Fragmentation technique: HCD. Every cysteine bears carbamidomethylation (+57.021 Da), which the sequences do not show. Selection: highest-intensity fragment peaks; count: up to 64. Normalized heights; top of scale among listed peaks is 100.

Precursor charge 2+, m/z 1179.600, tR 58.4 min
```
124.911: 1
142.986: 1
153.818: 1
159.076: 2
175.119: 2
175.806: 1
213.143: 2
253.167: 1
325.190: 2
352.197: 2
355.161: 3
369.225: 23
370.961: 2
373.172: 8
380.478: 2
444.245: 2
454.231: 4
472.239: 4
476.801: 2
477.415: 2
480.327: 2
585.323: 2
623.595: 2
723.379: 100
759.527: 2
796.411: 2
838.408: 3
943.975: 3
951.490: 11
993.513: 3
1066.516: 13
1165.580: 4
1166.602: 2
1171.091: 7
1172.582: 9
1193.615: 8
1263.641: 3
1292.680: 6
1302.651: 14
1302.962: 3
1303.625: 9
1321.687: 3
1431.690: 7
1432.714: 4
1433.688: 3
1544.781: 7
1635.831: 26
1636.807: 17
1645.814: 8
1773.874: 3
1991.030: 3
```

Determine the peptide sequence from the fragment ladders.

Neutral precursor mass: 2357.185 Da, from m/z 1179.600 at charge 2+.

The y series goes from the C-terminus, and its starting value is water plus a proton (19.018):
y1 175.119: +156.101 = R
y3 369.225: +194.106 = a gap consistent with P + P
y 723.379: +354.154 = residues not identified by this step
y 838.408: +115.029 = D
y 951.490: +113.082 = L/I
y 1066.516: +115.026 = D
y 1165.580: +99.064 = V
y 1302.651: +137.071 = H
y 1431.690: +129.039 = E
y 1544.781: +113.091 = L/I
y 1645.814: +101.033 = T
y 1773.874: +128.060 = Q
From the last y ion to the whole peptide (MH+): 584.32 = residues not identified by this step

For the b series, read from the N-terminus and start from a proton (1.007):
b2 159.076: +158.069 = a gap that could be A + S, or G + T
b4 373.172: +214.096 = a gap that could be D + V
b5 472.239: +99.067 = V
b6 585.323: +113.084 = L/I
b 1193.615: +608.292 = residues not identified by this step
b 1292.680: +99.065 = V
b 1635.831: +343.151 = residues not identified by this step

What the steps support is [158.069][214.096]VLQTLEHVDLD[354.154][194.106]R; they leave the rest open. Leu and Ile weigh the same, so both are written L.

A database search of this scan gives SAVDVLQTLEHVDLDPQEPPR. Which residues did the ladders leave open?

158.069: SA, 158.069 by calculation
214.096: VD, 214.095 by calculation
354.154: PQE, 354.154 by calculation
194.106: PP, 194.106 by calculation
Whole peptide: calculated 2357.186 Da, measured 2357.185.

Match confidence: confident, 99%
What each peak is:
ion	m/z
b(2)	159.08
y(1)	175.12
y(3)-NH3	352.20
b(4)-H2O	355.16
y(3)	369.23
b(4)	373.17
a(5)	444.25
b(5)-H2O	454.23
b(5)	472.24
b(6)	585.32
y(6)	723.38
b(8)-H2O	796.41
y(7)	838.41
y(16)²⁺	943.98
y(8)	951.49
y(17)²⁺	993.51
y(9)	1066.52
y(10)	1165.58
precursor-NH3²⁺	1171.09
b(11)	1193.62
b(12)	1292.68
y(11)	1302.65
y(12)	1431.69
y(13)	1544.78
b(15)	1635.83
y(14)	1645.81
y(15)	1773.87